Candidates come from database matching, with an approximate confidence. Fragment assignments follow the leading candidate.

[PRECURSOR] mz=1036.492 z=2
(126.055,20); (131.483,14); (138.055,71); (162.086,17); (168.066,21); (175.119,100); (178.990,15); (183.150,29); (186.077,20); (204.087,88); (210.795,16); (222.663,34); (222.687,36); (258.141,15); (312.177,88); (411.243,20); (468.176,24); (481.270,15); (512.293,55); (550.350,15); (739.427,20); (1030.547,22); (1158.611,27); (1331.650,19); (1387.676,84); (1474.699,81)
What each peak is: 175.119 [y1], 312.177 [y2], 411.243 [y3], 468.176 [b5-NH3], 512.293 [y4], 739.427 [y6], 1030.547 [y8], 1158.611 [y9], 1387.676 [y12], 1474.699 [y13]
Likeliest peptide: GTDNPLSGGDQYQNITVHR
Certainty: firm
Could also be: -
Formula: C86H134N28O32
Calculated monoisotopic mass: 2070.9719 Da
Intensity explained: 54%
Bonds covered: 9 of 18

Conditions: The biological material was derived from Homo sapiens. Sample details: material: colon tissue; method: LC-MS/MS, Q Exactive HF. Frag. method: HCD.